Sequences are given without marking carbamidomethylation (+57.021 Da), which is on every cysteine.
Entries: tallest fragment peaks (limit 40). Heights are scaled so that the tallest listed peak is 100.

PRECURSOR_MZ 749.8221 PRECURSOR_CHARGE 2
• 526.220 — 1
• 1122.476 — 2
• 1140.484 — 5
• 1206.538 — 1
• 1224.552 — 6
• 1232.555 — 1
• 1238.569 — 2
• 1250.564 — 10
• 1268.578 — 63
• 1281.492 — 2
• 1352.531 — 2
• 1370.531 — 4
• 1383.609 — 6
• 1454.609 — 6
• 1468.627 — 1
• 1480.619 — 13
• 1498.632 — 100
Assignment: DDPSQSTNVLGEAK with a calcium ion in place of two protons (+37.947 Da) (unlocalised) (weak)
Marked peaks:
mz,ion
1268.578,y(12)
1383.609,y(13)
1281.492,b(12)
1352.531,b(13)
1250.564,y(12)-H2O
1498.632,precursor

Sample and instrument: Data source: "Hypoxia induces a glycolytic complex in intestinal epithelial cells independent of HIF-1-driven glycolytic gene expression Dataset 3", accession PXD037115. The sample derives from Homo sapiens. Conditions of this sample: strain: Caco-2; material: cells. The proteins underwent trypsin digestion. Run on Q Exactive. Where isotope peaks gave a fragment's charge, it was converted to its singly charged m/z.